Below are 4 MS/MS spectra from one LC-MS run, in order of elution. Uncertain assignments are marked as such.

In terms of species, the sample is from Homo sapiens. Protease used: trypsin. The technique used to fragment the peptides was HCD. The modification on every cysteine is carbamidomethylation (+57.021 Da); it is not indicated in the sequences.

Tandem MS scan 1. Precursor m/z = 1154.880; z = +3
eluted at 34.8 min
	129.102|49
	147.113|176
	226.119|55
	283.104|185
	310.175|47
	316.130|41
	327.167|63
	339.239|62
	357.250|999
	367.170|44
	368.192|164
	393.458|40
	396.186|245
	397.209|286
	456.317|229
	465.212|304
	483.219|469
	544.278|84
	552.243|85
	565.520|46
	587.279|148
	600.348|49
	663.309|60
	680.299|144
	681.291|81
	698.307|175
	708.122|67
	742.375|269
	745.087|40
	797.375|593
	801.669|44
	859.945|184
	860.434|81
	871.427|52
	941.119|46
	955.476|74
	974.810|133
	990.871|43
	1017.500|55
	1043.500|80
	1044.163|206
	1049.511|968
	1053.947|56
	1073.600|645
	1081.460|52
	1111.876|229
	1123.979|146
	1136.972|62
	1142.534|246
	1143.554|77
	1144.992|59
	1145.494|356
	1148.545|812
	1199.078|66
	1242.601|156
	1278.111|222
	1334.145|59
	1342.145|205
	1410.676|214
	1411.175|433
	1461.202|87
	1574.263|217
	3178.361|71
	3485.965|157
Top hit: EWPQ(+0.98)THQASISYTGPTERPPNEPEETPVQR
Match confidence: 60%
Other candidates: EWPQTHQASISYTGPTERPPNEPEETPVQR as its M+1 isotope [30%]
The extra dalton could be deamidation or an isotope peak.
Protein's organism: Homo sapiens
Ion assignments, taking the likeliest candidate:
	129.102|49 "unassigned"
	147.113|176 "unassigned"
	226.119|55 "unassigned"
	283.104|185 "unassigned"
	310.175|47 "unassigned"
	316.130|41 "b2"
	327.167|63 "unassigned"
	339.239|62 "unassigned"
	357.250|999 "unassigned"
	367.170|44 "unassigned"
	368.192|164 "unassigned"
	393.458|40 "unassigned"
	396.186|245 "unassigned"
	397.209|286 "unassigned"
	456.317|229 "unassigned"
	465.212|304 "unassigned"
	483.219|469 "unassigned"
	544.278|84 "unassigned"
	552.243|85 "unassigned"
	565.520|46 "unassigned"
	587.279|148 "unassigned"
	600.348|49 "y5"
	663.309|60 "unassigned"
	680.299|144 "unassigned"
	681.291|81 "unassigned"
	698.307|175 "unassigned"
	708.122|67 "unassigned"
	742.375|269 "unassigned"
	745.087|40 "unassigned"
	797.375|593 "unassigned"
	801.669|44 "unassigned"
	859.945|184 "unassigned"
	860.434|81 "unassigned"
	871.427|52 "unassigned"
	941.119|46 "unassigned"
	955.476|74 "y8"
	974.810|133 "unassigned"
	990.871|43 "unassigned"
	1017.500|55 "y18(2+)"
	1043.500|80 "unassigned"
	1044.163|206 "unassigned"
	1049.511|968 "unassigned"
	1053.947|56 "unassigned"
	1073.600|645 "unassigned"
	1081.460|52 "unassigned"
	1111.876|229 "unassigned"
	1123.979|146 "unassigned"
	1136.972|62 "unassigned"
	1142.534|246 "y20(2+)"
	1143.554|77 "unassigned"
	1144.992|59 "unassigned"
	1145.494|356 "unassigned"
	1148.545|812 "unassigned"
	1199.078|66 "y21(2+)"
	1242.601|156 "y22(2+)"
	1278.111|222 "y23(2+)"
	1334.145|59 "unassigned"
	1342.145|205 "y24(2+)"
	1410.676|214 "y25(2+)"
	1411.175|433 "y25(2+) isotope"
	1461.202|87 "y26(2+)"
	1574.263|217 "y28(2+)"
	3178.361|71 "unassigned"
	3485.965|157 "unassigned"

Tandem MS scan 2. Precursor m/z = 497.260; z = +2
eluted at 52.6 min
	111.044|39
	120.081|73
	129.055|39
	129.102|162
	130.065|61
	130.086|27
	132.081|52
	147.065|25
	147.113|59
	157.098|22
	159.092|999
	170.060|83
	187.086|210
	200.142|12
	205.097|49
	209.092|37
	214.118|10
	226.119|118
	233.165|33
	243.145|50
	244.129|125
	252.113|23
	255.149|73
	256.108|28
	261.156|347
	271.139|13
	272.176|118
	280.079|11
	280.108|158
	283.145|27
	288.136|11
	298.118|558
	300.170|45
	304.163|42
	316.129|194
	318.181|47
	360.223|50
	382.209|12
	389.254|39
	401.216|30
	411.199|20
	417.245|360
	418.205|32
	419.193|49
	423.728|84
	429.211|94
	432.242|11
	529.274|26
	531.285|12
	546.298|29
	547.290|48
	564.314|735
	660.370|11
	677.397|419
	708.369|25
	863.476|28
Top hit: (+43.01)-SWLFGVNK
Match confidence: 99%
Elemental formula: C47H68N12O12; Theoretical neutral mass: 992.5080 Da; Protein's organism: Homo sapiens
Ion assignments:
	111.044|39 "unassigned"
	120.081|73 "immonium F"
	129.055|39 "unassigned"
	129.102|162 "y1-H2O"
	130.065|61 "unassigned"
	130.086|27 "y1-NH3"
	132.081|52 "unassigned"
	147.065|25 "unassigned"
	147.113|59 "y1"
	157.098|22 "int. GV"
	159.092|999 "immonium W"
	170.060|83 "unassigned"
	187.086|210 "unassigned"
	200.142|12 "unassigned"
	205.097|49 "int. FG"
	209.092|37 "unassigned"
	214.118|10 "int. VN"
	226.119|118 "unassigned"
	233.165|33 "unassigned"
	243.145|50 "y2-H2O"
	244.129|125 "y2-NH3"
	252.113|23 "unassigned"
	255.149|73 "unassigned"
	256.108|28 "unassigned"
	261.156|347 "y2"
	271.139|13 "int. GVN"
	272.176|118 "int. WL-CO"
	280.079|11 "unassigned"
	280.108|158 "unassigned"
	283.145|27 "unassigned"
	288.136|11 "unassigned"
	298.118|558 "unassigned"
	300.170|45 "int. WL"
	304.163|42 "int. FGV"
	316.129|194 "unassigned"
	318.181|47 "int. LFG"
	360.223|50 "y3"
	382.209|12 "unassigned"
	389.254|39 "unassigned"
	401.216|30 "unassigned"
	411.199|20 "unassigned"
	417.245|360 "y4"
	418.205|32 "int. FGVN"
	419.193|49 "unassigned"
	423.728|84 "y7-NH3(2+)"
	429.211|94 "unassigned"
	432.242|11 "y7(2+)"
	529.274|26 "unassigned"
	531.285|12 "unassigned"
	546.298|29 "unassigned"
	547.290|48 "y5-NH3"
	564.314|735 "y5"
	660.370|11 "y6-NH3"
	677.397|419 "y6"
	708.369|25 "unassigned"
	863.476|28 "y7"

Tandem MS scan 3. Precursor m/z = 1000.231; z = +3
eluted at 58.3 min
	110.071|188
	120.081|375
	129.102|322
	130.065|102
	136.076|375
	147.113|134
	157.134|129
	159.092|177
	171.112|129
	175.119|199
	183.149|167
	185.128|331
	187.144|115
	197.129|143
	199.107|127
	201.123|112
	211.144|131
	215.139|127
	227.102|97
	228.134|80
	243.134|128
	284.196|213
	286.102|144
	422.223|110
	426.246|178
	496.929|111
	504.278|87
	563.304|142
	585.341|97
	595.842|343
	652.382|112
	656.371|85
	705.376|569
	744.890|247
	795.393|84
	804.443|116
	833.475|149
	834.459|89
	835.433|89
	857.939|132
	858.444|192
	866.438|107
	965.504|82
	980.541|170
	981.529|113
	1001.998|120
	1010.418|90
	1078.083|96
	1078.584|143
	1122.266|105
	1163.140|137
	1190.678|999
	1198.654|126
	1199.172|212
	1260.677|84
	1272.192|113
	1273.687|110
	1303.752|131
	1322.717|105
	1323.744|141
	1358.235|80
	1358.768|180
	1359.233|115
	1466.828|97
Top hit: LAVATFAGIENKFGLYLPLFKPSVSTSK
Match confidence: 99%
Elemental formula: C143H224N32O38; Theoretical neutral mass: 2997.6579 Da; Protein's organism: Homo sapiens
Ion assignments:
	110.071|188 "unassigned"
	120.081|375 "immonium F"
	129.102|322 "y1-H2O"
	130.065|102 "unassigned"
	136.076|375 "immonium Y"
	147.113|134 "y1"
	157.134|129 "a2"
	159.092|177 "y3-H2O(2+)"
	171.112|129 "int. AV"
	175.119|199 "unassigned"
	183.149|167 "int. LP-CO"
	185.128|331 "b2"
	187.144|115 "unassigned"
	197.129|143 "unassigned"
	199.107|127 "unassigned"
	201.123|112 "unassigned"
	211.144|131 "int. LP"
	215.139|127 "int. IE-CO"
	227.102|97 "unassigned"
	228.134|80 "unassigned"
	243.134|128 "int. IE"
	284.196|213 "b3"
	286.102|144 "unassigned"
	422.223|110 "y4"
	426.246|178 "unassigned"
	496.929|111 "unassigned"
	504.278|87 "unassigned"
	563.304|142 "unassigned"
	585.341|97 "b6-H2O"
	595.842|343 "y11(2+)"
	652.382|112 "y12(2+)"
	656.371|85 "b7-H2O"
	705.376|569 "y7"
	744.890|247 "unassigned"
	795.393|84 "unassigned"
	804.443|116 "unassigned"
	833.475|149 "y8"
	834.459|89 "unassigned"
	835.433|89 "unassigned"
	857.939|132 "unassigned"
	858.444|192 "unassigned"
	866.438|107 "unassigned"
	965.504|82 "unassigned"
	980.541|170 "y9"
	981.529|113 "unassigned"
	1001.998|120 "unassigned"
	1010.418|90 "unassigned"
	1078.083|96 "y19(2+)"
	1078.584|143 "y19(2+) isotope"
	1122.266|105 "unassigned"
	1163.140|137 "y21(2+)"
	1190.678|999 "y11"
	1198.654|126 "y22(2+)"
	1199.172|212 "unassigned"
	1260.677|84 "unassigned"
	1272.192|113 "y23(2+)"
	1273.687|110 "unassigned"
	1303.752|131 "y12"
	1322.717|105 "y24(2+)"
	1323.744|141 "b25-H2O(2+)"
	1358.235|80 "y25(2+)"
	1358.768|180 "unassigned"
	1359.233|115 "unassigned"
	1466.828|97 "y13"

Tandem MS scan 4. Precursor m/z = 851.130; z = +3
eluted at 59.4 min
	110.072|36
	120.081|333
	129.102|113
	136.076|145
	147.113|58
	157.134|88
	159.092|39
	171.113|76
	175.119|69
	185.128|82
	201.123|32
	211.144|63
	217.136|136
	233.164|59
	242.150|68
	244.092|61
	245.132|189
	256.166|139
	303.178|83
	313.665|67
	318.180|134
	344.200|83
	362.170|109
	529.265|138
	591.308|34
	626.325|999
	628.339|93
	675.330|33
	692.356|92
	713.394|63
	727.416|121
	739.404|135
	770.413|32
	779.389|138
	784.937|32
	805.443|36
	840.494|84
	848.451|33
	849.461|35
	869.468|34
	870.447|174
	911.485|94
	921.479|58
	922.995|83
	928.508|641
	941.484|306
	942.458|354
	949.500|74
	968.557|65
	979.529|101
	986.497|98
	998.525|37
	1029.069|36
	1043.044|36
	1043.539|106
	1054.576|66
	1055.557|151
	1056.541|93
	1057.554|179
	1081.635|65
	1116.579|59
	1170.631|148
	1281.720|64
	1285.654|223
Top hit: AALIMQVLQLTADQIAMLPPEQR as its M+1 isotope
Match confidence: 85%
Other candidates: another sequence or form [15%]
Elemental formula: C112H192N30O33S2; Theoretical neutral mass: 2549.3710 Da
Ion assignments:
	110.072|36 "unassigned"
	120.081|333 "unassigned"
	129.102|113 "unassigned"
	136.076|145 "unassigned"
	147.113|58 "unassigned"
	157.134|88 "unassigned"
	159.092|39 "unassigned"
	171.113|76 "unassigned"
	175.119|69 "y1"
	185.128|82 "unassigned"
	201.123|32 "unassigned"
	211.144|63 "unassigned"
	217.136|136 "unassigned"
	233.164|59 "unassigned"
	242.150|68 "unassigned"
	244.092|61 "unassigned"
	245.132|189 "unassigned"
	256.166|139 "b3"
	303.178|83 "y2"
	313.665|67 "y5(2+)"
	318.180|134 "unassigned"
	344.200|83 "unassigned"
	362.170|109 "unassigned"
	529.265|138 "y4"
	591.308|34 "unassigned"
	626.325|999 "y5"
	628.339|93 "b6"
	675.330|33 "unassigned"
	692.356|92 "unassigned"
	713.394|63 "unassigned"
	727.416|121 "b7"
	739.404|135 "y6"
	770.413|32 "unassigned"
	779.389|138 "unassigned"
	784.937|32 "unassigned"
	805.443|36 "unassigned"
	840.494|84 "b8"
	848.451|33 "unassigned"
	849.461|35 "unassigned"
	869.468|34 "unassigned"
	870.447|174 "y7"
	911.485|94 "unassigned"
	921.479|58 "unassigned"
	922.995|83 "unassigned"
	928.508|641 "unassigned"
	941.484|306 "y8"
	942.458|354 "unassigned"
	949.500|74 "unassigned"
	968.557|65 "b9"
	979.529|101 "unassigned"
	986.497|98 "unassigned"
	998.525|37 "unassigned"
	1029.069|36 "unassigned"
	1043.044|36 "unassigned"
	1043.539|106 "unassigned"
	1054.576|66 "y9"
	1055.557|151 "unassigned"
	1056.541|93 "unassigned"
	1057.554|179 "unassigned"
	1081.635|65 "b10"
	1116.579|59 "unassigned"
	1170.631|148 "unassigned"
	1281.720|64 "unassigned"
	1285.654|223 "unassigned"